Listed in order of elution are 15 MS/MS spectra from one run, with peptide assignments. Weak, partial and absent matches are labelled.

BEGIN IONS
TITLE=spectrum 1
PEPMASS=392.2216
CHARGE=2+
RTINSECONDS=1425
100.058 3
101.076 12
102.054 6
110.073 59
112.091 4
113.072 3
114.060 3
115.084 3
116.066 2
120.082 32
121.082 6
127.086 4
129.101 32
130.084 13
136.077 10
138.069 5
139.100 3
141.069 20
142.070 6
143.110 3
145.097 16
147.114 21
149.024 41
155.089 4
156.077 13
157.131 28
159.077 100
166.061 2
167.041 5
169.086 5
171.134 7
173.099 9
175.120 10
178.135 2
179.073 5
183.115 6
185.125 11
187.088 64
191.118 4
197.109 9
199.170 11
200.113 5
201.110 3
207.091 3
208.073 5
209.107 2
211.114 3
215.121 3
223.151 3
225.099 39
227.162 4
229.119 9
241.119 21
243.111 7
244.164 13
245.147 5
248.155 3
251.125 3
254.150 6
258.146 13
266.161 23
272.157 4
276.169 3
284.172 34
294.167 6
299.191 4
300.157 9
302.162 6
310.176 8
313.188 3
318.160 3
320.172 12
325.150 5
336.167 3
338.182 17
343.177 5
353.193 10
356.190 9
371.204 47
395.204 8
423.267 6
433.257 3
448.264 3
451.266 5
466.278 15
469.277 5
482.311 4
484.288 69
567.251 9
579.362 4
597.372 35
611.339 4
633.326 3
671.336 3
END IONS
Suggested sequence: DAILSHK [75%]
Explained peaks: {"a2": 159.077, "y4": 484.288, "immonium H": 110.073, "y3": 371.204, "y5": 597.372, "y2": 284.172, "y1-18": 129.101, "y2-18": 266.161, "y1": 147.114, "int. LSH": 338.182, "y4-18": 466.278, "y1-17": 130.084, "int. LSH-18": 320.172, "y3-18": 353.193, "b3": 300.157, "int. ILSH": 451.266, "y5-18": 579.362, "y5^2+": 299.191, "a3": 272.157}

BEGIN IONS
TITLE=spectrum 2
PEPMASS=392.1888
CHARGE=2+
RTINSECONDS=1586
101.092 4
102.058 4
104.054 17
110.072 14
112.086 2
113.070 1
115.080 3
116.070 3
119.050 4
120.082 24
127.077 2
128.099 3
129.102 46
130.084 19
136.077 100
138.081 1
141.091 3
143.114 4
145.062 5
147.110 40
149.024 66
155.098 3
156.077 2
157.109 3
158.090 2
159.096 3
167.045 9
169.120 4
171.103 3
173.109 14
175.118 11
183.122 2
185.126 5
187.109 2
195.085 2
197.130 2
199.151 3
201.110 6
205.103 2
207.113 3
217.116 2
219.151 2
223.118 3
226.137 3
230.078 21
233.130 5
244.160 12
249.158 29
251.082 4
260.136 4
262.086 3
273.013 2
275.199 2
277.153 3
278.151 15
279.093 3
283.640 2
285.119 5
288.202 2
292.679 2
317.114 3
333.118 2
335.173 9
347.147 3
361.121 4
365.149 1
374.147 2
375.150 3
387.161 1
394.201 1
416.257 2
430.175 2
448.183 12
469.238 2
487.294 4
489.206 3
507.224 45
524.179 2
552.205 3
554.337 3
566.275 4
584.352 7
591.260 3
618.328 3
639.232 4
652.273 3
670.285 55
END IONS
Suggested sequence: IYDGGMK [30%]
Explained peaks: {"immonium Y": 136.077, "y6": 670.285, "y1-18": 129.102, "y5": 507.224, "y1": 147.110, "a2": 249.158, "y1-17": 130.084, "immonium M": 104.054, "y2": 278.151, "y3": 335.173, "y5-18": 489.206, "y6-18": 652.273, "b2": 277.153}

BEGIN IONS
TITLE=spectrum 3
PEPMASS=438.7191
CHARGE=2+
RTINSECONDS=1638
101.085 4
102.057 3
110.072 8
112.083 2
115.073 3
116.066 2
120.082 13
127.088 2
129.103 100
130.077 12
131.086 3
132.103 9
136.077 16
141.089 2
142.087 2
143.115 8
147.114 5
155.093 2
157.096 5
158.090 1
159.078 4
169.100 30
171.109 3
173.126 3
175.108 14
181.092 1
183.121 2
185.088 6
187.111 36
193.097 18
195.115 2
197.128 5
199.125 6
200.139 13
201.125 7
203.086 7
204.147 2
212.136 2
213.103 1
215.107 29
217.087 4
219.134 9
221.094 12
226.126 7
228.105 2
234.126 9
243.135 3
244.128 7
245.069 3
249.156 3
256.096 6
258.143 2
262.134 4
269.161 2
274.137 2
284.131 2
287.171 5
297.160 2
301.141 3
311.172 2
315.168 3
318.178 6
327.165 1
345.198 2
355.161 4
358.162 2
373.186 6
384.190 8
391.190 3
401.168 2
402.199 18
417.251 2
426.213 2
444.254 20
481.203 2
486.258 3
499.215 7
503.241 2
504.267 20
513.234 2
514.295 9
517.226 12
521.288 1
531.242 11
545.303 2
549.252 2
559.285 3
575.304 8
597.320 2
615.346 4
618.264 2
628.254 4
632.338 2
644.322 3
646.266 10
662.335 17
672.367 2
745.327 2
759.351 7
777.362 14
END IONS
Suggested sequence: VDSAKDEL [95%]
Formula: C36H61N9O16 | Calculated mass: 875.4236 Da | Backbone bonds with an ion: 5 of 7
Explained peaks: {"a2": 187.111, "y4": 504.267, "y6": 662.335, "y7": 777.362, "y1": 132.103, "y5": 575.304, "y7-18": 759.351, "b4-18": 355.161, "y6-18": 644.322, "y4-18": 486.258, "y2-18": 243.135, "immonium E": 102.057, "a3": 274.137, "y3-18": 358.162}

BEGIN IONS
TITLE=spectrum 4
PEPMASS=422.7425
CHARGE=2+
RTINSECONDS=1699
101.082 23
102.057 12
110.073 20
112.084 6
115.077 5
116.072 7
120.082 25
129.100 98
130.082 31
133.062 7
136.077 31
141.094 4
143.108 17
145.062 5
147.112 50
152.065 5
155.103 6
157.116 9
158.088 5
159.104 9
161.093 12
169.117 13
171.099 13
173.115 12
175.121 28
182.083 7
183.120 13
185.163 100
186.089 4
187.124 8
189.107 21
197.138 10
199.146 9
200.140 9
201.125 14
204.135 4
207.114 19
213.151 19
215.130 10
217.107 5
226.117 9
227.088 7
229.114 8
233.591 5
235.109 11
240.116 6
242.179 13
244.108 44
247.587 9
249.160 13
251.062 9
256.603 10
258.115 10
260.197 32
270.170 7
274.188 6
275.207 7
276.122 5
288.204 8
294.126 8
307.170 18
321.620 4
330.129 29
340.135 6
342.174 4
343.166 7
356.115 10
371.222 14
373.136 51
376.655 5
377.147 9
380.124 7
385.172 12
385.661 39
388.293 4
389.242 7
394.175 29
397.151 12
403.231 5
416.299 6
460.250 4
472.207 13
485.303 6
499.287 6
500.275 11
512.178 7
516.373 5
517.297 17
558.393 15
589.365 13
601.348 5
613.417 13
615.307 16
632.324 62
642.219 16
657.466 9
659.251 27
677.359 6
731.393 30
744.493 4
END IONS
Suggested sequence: LVDQEIK [95%]
Formula: C37H65N9O13 | Calculated mass: 843.4702 Da | Backbone bonds with an ion: 6 of 6
Explained peaks: {"a2": 185.163, "y5": 632.324, "int. DQE": 373.136, "y1": 147.112, "y2": 260.197, "y6": 731.393, "y4": 517.297, "y5-17": 615.307, "int. VDQE": 472.207, "y4-17": 500.275, "y3": 389.242, "y4-18": 499.287}

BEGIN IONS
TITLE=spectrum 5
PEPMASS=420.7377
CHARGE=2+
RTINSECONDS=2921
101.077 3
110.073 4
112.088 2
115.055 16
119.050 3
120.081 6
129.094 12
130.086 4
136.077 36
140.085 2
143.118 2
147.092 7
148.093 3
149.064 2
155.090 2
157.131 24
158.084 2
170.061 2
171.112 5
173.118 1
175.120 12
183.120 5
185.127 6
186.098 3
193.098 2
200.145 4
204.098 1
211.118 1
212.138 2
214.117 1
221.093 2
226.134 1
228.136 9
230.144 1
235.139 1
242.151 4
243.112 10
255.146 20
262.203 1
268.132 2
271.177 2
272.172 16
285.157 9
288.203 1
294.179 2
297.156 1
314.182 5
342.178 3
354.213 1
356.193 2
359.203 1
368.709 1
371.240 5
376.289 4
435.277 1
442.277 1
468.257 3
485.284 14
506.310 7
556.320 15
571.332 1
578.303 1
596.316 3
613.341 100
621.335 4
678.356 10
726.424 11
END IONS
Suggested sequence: VANNGIPR [60%]
Explained peaks: {"y2-17": 255.146, "y2": 272.172, "y5": 556.320, "y1": 175.120, "b3": 285.157, "b2": 171.112, "immonium R-17": 112.088, "b3-17": 268.132, "a2": 143.118, "y4": 442.277}

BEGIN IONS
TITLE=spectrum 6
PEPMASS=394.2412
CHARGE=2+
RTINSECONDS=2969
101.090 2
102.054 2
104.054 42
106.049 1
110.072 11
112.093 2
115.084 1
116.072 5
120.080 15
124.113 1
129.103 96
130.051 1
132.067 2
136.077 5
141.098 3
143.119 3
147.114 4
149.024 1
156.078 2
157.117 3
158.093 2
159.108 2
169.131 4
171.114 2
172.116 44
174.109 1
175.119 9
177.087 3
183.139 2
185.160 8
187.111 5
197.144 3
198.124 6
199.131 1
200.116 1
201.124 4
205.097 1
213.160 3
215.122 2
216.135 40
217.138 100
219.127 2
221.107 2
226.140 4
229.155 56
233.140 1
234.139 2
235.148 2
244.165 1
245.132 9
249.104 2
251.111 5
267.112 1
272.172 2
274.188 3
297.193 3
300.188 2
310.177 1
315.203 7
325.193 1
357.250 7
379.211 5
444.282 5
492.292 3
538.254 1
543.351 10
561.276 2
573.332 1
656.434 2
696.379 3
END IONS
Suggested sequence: MISVLPK [55%]
Explained peaks: {"a2": 217.138, "y1-18": 129.103, "immonium M": 104.054, "y5": 543.351, "b2": 245.132, "y3": 357.250, "y1": 147.114, "y6": 656.434, "y2": 244.165}

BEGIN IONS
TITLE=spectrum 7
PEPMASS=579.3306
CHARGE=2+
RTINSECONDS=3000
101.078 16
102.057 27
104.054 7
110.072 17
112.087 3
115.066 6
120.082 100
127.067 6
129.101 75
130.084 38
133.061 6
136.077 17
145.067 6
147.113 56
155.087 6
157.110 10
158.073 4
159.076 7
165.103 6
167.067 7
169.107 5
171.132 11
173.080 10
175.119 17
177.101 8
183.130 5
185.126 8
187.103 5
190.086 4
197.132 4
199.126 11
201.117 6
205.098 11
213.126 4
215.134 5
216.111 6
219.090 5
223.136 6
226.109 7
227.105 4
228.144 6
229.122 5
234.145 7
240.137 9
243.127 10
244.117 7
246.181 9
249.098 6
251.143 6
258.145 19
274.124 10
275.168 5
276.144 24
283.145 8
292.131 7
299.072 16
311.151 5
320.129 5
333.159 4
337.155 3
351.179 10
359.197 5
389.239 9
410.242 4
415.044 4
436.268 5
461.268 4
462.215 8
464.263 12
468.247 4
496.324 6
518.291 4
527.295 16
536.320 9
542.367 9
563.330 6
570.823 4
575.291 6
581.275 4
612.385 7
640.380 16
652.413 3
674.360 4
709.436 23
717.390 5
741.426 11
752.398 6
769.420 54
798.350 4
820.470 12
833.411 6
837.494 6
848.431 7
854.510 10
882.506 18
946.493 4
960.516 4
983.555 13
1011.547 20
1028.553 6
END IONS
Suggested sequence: RELQLELEK [75%]
Explained peaks: {"y1-18": 129.101, "y1": 147.113, "b6": 769.420, "y1-17": 130.084, "immonium E": 102.057, "b8": 1011.547, "y2-18": 258.145, "b7": 882.506, "b4": 527.295, "b5": 640.380, "a8": 983.555, "a6": 741.426, "a7": 854.510, "y3": 389.239, "a5": 612.385, "b6-17": 752.398, "parent-17^2+": 570.823, "immonium R-17": 112.087}

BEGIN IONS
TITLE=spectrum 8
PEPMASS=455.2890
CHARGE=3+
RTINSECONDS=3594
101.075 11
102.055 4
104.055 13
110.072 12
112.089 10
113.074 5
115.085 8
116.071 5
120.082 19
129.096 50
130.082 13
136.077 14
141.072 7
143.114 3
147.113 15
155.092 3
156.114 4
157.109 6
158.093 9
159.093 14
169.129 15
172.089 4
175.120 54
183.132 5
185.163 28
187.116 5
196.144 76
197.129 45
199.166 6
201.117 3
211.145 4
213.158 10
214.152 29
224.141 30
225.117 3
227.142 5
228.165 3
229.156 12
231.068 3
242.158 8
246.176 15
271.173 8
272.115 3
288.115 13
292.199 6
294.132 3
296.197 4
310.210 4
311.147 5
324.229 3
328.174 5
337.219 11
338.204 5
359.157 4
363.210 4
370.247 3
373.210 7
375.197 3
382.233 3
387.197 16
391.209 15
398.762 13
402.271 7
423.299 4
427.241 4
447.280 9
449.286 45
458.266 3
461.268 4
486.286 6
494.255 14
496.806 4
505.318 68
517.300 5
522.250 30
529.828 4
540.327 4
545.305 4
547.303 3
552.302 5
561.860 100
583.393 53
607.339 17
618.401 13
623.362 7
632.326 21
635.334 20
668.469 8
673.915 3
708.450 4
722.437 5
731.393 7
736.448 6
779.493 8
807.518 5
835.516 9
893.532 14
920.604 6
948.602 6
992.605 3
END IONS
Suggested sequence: QLLVNGRPVVIR [98%]
Formula: C61H110N20O15 | Calculated mass: 1362.8460 Da | Backbone bonds with an ion: 7 of 11
Explained peaks: {"y10^2+": 561.860, "y9^2+": 505.318, "y1": 175.120, "y5": 583.393, "parent-18^3+": 449.286, "b2-18": 224.141, "a2": 214.152, "y8-17": 893.532, "y7^2+": 398.762, "y11^2+": 618.401, "y1-17": 158.093, "y7-17": 779.493, "y1-18": 157.109, "y5^2+": 292.199, "int. NGR": 328.174, "b3-17": 338.204, "y9-17^2+": 496.806, "int. VNGR": 427.241, "b10-18^2+": 529.828, "int. PVV": 296.197, "y6^2+": 370.247, "b7-18^2+": 382.233, "y9-17": 992.605}

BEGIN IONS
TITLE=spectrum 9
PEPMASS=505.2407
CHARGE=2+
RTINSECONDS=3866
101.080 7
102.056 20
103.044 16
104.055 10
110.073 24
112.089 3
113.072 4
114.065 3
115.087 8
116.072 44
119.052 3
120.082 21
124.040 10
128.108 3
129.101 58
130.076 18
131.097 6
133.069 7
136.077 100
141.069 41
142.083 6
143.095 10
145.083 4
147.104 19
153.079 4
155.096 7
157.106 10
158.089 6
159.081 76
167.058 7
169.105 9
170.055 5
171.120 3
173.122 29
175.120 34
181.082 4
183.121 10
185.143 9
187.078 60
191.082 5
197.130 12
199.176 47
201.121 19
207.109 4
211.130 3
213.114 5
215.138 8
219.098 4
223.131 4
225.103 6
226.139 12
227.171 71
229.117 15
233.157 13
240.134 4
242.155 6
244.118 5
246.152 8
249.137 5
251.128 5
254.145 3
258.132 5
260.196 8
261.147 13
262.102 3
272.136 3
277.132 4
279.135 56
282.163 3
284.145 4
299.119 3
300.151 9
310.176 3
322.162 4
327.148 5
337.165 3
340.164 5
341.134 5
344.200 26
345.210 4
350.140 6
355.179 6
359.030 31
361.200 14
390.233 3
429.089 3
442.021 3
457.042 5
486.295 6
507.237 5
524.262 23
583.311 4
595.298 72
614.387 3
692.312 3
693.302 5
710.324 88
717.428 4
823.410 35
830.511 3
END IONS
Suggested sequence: GEIDAYWR [98%]
Formula: C46H64N12O14 | Calculated mass: 1008.4665 Da | Backbone bonds with an ion: 6 of 7
Explained peaks: {"immonium Y": 136.077, "y5": 710.324, "y4": 595.298, "y6": 823.410, "y1": 175.120, "y3": 524.262, "immonium E": 102.056, "y2": 361.200, "y3-17": 507.237, "y5-17": 693.302, "y5-18": 692.312}

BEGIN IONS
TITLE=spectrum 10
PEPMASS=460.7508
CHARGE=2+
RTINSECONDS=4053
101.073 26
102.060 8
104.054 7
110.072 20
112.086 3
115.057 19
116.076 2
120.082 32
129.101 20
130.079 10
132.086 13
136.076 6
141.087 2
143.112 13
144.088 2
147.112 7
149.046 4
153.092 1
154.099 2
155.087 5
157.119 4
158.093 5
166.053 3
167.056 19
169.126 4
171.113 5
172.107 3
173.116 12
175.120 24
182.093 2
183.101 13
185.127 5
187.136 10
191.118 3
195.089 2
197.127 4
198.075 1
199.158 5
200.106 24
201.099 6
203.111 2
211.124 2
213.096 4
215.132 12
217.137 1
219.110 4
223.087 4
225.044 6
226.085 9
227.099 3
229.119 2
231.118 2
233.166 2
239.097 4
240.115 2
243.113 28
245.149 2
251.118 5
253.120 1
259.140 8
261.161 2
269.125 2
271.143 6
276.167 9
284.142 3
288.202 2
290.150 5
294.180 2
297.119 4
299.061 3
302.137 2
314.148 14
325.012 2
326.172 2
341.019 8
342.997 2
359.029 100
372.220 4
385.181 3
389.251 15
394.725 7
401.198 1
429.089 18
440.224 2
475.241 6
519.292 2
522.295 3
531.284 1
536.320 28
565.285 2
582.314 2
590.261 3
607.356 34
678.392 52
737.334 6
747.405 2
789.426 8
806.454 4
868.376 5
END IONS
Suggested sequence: no peptide assigned

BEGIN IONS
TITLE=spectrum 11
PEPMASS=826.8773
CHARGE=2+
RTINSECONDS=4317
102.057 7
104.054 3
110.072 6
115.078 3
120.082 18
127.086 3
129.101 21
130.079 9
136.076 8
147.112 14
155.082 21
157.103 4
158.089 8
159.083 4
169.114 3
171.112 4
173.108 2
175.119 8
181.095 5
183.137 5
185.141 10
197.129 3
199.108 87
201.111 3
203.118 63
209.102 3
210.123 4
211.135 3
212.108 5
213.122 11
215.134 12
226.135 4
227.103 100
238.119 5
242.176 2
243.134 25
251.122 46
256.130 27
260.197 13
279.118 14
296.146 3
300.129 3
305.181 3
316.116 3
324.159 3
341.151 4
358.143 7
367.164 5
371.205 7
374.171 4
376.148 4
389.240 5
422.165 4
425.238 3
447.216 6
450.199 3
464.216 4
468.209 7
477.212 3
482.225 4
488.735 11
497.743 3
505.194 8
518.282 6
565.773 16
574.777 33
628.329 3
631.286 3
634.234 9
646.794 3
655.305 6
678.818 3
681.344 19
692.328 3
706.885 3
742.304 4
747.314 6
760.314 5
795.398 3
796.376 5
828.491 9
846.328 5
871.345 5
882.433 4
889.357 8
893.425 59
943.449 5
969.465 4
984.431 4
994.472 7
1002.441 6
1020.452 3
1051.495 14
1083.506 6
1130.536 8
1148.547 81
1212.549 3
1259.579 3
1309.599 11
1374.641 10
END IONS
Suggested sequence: FMPEPGTPDYEELK [99%]
Formula: C75H109N15O25S | Calculated mass: 1651.7440 Da | Backbone bonds with an ion: 11 of 13
Explained peaks: {"y10": 1148.547, "y7": 893.425, "a2": 251.122, "y10^2+": 574.777, "int. PGT": 256.130, "y1-18": 129.101, "y5": 681.344, "immonium F": 120.082, "y10-18^2+": 565.773, "y1": 147.112, "y9": 1051.495, "b2": 279.118, "y2": 260.197, "y8-18^2+": 488.735, "y12": 1374.641, "int. PDYEE": 634.234, "y10-18": 1130.536, "int. PDYE": 505.194, "immonium Y": 136.076, "y8": 994.472, "immonium E": 102.057, "int. PGTPD": 468.209, "int. MPE": 358.143, "y4": 518.282, "int. PDYEEL": 747.314, "y7^2+": 447.216, "int. PGT-18": 238.119, "y6": 796.376, "y3": 389.240, "int. PDY": 376.148, "int. PEPGT": 482.225, "immonium M": 104.054, "y11-18": 1259.579, "y8^2+": 497.743, "y12-18^2+": 678.818}

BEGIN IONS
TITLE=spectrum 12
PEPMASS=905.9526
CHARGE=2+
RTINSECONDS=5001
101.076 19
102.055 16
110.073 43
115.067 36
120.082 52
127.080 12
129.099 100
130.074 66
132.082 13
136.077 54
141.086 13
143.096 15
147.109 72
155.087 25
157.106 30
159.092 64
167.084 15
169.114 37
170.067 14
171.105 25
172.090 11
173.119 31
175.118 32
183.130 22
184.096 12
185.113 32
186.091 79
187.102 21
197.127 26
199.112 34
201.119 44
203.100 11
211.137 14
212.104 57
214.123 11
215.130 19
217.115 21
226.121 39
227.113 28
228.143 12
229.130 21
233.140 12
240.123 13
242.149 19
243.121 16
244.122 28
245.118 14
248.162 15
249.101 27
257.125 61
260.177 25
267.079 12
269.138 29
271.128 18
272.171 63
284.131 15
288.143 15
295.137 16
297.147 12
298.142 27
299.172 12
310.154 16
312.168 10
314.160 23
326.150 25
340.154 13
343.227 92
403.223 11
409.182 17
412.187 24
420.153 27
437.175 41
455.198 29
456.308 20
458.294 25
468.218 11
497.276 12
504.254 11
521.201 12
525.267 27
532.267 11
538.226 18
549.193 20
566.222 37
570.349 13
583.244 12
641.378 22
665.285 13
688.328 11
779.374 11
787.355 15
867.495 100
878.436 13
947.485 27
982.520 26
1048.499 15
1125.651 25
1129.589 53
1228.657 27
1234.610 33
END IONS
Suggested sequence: AGPNNEVFDPEANLPVK [90%]
Formula: C80H123N21O27 | Calculated mass: 1809.8897 Da | Backbone bonds with an ion: 5 of 16
Explained peaks: {"y8": 867.495, "y10": 1129.589, "immonium F": 120.082, "b5-17": 437.175, "b3": 226.121, "b6-17": 566.222, "y11": 1228.657, "y9": 982.520, "immonium E": 102.055, "b7-17": 665.285, "b6": 583.244}

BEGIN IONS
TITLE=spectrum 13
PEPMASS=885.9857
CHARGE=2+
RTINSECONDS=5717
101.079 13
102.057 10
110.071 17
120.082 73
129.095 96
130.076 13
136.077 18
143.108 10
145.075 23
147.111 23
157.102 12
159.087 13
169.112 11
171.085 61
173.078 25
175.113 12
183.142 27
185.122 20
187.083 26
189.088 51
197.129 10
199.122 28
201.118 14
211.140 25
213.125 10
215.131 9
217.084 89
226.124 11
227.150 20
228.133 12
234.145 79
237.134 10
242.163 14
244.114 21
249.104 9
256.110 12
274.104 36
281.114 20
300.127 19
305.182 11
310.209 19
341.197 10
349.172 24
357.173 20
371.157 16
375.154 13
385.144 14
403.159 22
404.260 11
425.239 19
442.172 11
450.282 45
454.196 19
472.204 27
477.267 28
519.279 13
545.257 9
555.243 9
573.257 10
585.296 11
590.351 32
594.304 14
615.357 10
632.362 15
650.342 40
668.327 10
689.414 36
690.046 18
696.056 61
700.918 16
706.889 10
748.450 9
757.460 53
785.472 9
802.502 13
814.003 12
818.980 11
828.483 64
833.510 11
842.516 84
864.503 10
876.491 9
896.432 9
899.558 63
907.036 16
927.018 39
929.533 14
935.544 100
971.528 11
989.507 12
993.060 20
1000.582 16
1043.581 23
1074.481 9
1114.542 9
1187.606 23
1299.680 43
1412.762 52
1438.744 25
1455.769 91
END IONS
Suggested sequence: VMKLYLPYIMERSK [55%]
Explained peaks: {"y2": 234.145, "b7-17": 828.483, "y11": 1412.762, "y10": 1299.680, "y5": 650.342, "y1": 147.111, "immonium Y": 136.077, "y4": 519.279, "y11^2+": 706.889, "b3-18": 341.197, "immonium E": 102.057, "b6": 748.450}

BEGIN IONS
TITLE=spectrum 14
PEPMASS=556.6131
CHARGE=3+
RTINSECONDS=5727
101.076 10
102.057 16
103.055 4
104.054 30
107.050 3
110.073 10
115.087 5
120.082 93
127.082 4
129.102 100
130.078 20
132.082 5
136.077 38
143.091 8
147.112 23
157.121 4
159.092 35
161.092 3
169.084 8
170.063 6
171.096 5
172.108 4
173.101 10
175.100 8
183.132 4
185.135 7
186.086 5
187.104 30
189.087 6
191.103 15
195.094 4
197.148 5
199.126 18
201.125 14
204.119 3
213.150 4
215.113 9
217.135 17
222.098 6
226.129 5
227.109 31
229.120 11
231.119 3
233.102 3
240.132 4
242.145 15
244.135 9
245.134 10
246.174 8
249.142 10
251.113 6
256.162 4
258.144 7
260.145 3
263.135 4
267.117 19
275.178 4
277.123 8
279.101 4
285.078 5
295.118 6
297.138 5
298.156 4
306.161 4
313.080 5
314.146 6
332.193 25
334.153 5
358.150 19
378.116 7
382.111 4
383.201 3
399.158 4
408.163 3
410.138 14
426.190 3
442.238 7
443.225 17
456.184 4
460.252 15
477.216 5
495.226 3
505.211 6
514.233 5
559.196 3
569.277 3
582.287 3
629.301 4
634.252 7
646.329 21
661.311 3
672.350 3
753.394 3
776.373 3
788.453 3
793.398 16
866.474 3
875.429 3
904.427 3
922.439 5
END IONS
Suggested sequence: LKPEMFEFWQGQK [98%]
Formula: C79H114N18O20S | Calculated mass: 1666.8177 Da | Backbone bonds with an ion: 6 of 12
Explained peaks: {"y1-18": 129.102, "immonium F": 120.082, "immonium W": 159.092, "immonium M": 104.054, "y3": 332.193, "y1": 147.112, "y5": 646.329, "y4-17": 443.225, "y6": 793.398, "y4": 460.252, "y2-17": 258.144, "int. PEMFE": 634.252, "y4-18": 442.238, "int. PEMF": 505.211, "int. QGQ": 314.146, "b4-17^2+": 226.129, "y7": 922.439, "y5-17": 629.301, "b7": 875.429, "y6-17": 776.373, "y7-18": 904.427}

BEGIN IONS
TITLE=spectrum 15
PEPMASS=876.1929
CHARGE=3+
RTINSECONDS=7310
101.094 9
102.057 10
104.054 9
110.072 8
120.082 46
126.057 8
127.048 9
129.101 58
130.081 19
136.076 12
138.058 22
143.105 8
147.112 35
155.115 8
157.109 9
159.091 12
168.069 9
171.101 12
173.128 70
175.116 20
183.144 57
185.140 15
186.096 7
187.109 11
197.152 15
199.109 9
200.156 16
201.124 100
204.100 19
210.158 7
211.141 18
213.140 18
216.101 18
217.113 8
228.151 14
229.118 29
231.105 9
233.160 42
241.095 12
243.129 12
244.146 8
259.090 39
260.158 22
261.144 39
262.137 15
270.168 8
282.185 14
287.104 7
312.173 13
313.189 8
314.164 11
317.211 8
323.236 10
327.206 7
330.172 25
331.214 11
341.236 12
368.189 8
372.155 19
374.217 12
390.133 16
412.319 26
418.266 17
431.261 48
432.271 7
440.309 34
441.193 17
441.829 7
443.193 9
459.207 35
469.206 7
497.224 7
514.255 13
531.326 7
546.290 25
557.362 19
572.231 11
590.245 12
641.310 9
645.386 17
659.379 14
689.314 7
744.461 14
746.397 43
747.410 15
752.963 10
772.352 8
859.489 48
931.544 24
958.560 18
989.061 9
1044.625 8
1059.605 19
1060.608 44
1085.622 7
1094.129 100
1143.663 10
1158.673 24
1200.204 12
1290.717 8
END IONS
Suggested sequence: KVLVPIANGTEPIEAIVPIDILRR [90%]
Formula: C120H208N32O33 | Calculated mass: 2625.5582 Da | Backbone bonds with an ion: 6 of 23
Explained peaks: {"y20^2+": 1094.129, "y15-17^2+": 859.489, "y1": 175.116, "b2-17": 211.141, "y22^2+": 1200.204, "y13^2+": 752.963, "y21^2+": 1143.663, "y18^2+": 989.061, "y1-18": 157.109, "y20-17^2+": 1085.622, "b2-18": 210.158}

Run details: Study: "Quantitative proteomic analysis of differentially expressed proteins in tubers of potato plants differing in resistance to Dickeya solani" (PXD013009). Sample organism: Solanum tuberosum. The study compares tuber proteomes of potato cultivars and diploid Solanum hybrid clones that are highly resistant or susceptible to the soft-rot bacterium Dickeya solani. Tubers were wounded and inoculated with bacteria, mock-inoculated with water, or left intact, and sampled 8 hours later for label-free proteomics. Protease: trypsin. Run on Q Exactive.